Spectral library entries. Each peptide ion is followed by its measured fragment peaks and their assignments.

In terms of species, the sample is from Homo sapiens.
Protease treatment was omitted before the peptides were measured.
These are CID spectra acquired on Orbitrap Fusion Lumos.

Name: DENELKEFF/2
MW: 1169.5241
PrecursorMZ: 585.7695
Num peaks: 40
178.246 3
178.252 63
178.262 100
184.074 3
245.077 7 b2+
284.186 3
383.278 6
393.214 5
401.288 8
418.296 3
419.299 19
421.209 11
456.055 5
486.363 3
488.167 3 b4+
489.234 3
489.736 6
492.303 6
512.272 3
521.279 6
526.174 3
534.830 9
536.201 3
543.307 5
551.418 3
568.265 7
568.350 16
570.293 7 y4+
601.248 6 b5+
675.328 3
675.832 3
683.379 6 y5+
743.676 6
744.348 6
772.921 3
820.399 3
820.900 8
858.387 11 b7+
926.463 5 y7+
1005.456 37 b8+
Confidence: 0.99

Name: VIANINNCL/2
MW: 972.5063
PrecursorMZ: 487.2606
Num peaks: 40
151.076 11
151.088 4
178.256 100
178.265 9
227.176 2
243.135 8
245.186 2
254.198 10
261.145 2
356.218 2
399.018 4
421.717 15
421.756 3
428.726 2
442.296 29
449.719 4
450.695 5
459.284 7
461.262 2
463.198 27 y4+
464.726 8
465.197 2
465.703 4
469.113 2
469.173 14
469.205 2
469.238 8
470.234 4
494.299 4 b5-NH3+
499.287 2
511.326 22 b5+
625.370 4 b6+
638.425 2
639.429 5
672.339 5
739.412 4 b7+
743.360 6
769.411 5
825.399 4 b8-NH3+
842.423 20 b8+
Confidence: 0.99

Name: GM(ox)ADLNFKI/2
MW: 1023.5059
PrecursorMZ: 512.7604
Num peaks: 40
151.077 18
178.252 84
178.262 100
205.065 16 b2+
231.171 28
260.197 31 y2+
276.102 12 b3+
348.102 17
391.127 10 b4+
397.281 10
407.266 21 y3+
427.303 31
439.759 24
444.751 10
445.612 9
445.948 12
446.737 24
453.757 99
463.243 16
469.175 9
480.762 33 precursor-CH4SO++
489.294 10
489.756 10
495.170 9
495.255 10
521.310 18 y4+
601.233 11 b6-NH3+
618.257 11 b6+
634.394 15 y5+
694.351 11
748.300 34 b7-NH3+
749.421 32 y6+
765.326 49 b7+
780.271 9
793.423 66
797.407 17
820.459 89 y7+
892.474 13
893.415 36 b8+
906.507 47
Confidence: 0.99

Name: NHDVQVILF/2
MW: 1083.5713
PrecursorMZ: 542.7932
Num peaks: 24
151.084 3
166.086 2 y1+
178.256 1
227.175 1 int IL
279.169 19 y2+
392.254 4 y3+
403.710 24 b7++
446.255 4
451.742 3 b8-NH3++
460.253 100 b8++
477.245 2
491.321 1 y4+
500.278 1
507.220 1
519.790 1
524.283 1
525.192 1
525.229 2
525.722 1
594.263 2 b5+
693.330 11 b6+
806.414 49 b7+
919.500 10 b8+
953.483 1
Confidence: 0.99